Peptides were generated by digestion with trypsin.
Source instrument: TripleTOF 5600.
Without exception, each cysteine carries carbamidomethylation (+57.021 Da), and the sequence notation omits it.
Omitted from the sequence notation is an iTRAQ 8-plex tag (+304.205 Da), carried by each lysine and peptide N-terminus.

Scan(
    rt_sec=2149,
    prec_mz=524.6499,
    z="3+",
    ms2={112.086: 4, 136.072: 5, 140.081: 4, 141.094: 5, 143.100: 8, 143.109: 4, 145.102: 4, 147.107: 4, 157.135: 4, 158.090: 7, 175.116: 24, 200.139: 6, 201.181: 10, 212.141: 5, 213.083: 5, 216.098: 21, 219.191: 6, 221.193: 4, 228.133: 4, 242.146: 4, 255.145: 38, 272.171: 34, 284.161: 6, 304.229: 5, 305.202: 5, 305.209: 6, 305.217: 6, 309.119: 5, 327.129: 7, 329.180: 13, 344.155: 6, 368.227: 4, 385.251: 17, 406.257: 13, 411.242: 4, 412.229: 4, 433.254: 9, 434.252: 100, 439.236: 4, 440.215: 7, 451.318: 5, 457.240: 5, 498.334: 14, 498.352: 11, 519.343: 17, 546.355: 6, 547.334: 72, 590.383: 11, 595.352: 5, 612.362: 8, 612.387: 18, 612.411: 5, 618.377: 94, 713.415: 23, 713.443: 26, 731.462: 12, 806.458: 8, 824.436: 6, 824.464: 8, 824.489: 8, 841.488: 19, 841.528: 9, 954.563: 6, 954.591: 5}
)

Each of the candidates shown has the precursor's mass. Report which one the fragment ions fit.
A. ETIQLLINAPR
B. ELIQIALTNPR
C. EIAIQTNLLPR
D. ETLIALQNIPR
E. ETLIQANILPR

EIAIQTNLLPR, listed as C.

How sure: 0.99
Peak labels:
mz,ion
112.09,immonium R-NH3
158.09,y1-NH3+
175.12,y1+
200.14,internal NL-CO
216.10,internal TN
228.13,internal NL
255.15,y2-NH3+
272.17,y2+
305.21,intact tag
329.18,internal TNL
344.16,internal QTN
368.23,y3-NH3+
385.25,y3+
406.26,a1+
434.25,b1+
457.24,internal IQTN
498.33,y4+
519.34,a2+
547.33,b2+
590.38,a3+
595.35,y5-NH3+
612.39,y5+
618.38,b3+
713.44,y6+
731.46,b4+
824.46,y7-NH3+
841.49,y7+
954.56,y8+